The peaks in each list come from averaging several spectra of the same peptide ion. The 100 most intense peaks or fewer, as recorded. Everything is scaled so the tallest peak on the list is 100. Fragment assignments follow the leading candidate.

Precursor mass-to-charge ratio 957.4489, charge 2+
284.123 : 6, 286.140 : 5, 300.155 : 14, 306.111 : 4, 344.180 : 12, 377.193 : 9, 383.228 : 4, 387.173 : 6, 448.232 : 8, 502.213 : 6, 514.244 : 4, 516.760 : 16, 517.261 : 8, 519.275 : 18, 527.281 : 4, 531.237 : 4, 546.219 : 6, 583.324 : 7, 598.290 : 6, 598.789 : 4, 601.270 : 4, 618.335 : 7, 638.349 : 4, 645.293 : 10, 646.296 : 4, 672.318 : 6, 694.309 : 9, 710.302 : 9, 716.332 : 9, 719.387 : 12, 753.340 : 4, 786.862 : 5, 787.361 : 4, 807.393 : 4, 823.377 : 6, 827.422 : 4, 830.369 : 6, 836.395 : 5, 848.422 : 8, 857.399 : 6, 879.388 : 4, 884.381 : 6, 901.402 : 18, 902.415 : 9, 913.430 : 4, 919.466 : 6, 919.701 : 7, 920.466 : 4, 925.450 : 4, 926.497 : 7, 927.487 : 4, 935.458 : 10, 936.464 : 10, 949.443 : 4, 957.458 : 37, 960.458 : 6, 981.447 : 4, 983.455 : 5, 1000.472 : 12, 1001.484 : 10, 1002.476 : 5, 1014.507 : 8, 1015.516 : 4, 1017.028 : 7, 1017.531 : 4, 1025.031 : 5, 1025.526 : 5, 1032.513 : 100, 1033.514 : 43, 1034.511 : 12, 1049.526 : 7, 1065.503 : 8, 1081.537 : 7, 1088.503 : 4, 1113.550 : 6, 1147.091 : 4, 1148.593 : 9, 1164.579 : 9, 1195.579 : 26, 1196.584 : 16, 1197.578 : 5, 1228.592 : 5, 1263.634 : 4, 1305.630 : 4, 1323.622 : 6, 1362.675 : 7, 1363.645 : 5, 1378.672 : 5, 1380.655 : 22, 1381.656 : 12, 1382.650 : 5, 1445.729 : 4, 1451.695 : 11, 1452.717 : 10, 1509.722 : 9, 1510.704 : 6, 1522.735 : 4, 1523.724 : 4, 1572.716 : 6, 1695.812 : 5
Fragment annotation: y6 = 710.302, y7 = 823.377, y9 = 1065.503, y10 = 1164.579, y11 = 1263.634, y12 = 1378.672, y15 = 1695.812, y15++ = 848.422, b3 = 306.111, b13 = 1362.675, b14 = 1509.722, y6-CH4SO = 646.296, y8-NH3 = 919.466, y13-CH4SO = 1445.729, y16-NH3++ = 913.430, b4-H2O = 387.173, precursor-CH4SO++ = 925.450, precursor++ = 957.458, y8-NH3 13C = 920.466, b14 13C = 1510.704
Top candidate: AM[+15.9949]SVMDVVELISAM[+15.9949]EEK (85%) / another sequence or form (15%)
Modified residues: oxidation on M2 and oxidation on M14
Calculated mass: 1912.8832 Da
Bonds covered: 10 of 16
Species: Escherichia coli
Residues the ladder does not order: A1-M2, V4-M5, E9-L10, S12-A13, E15-K17

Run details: Source species: Escherichia coli. Frag. method: HCD.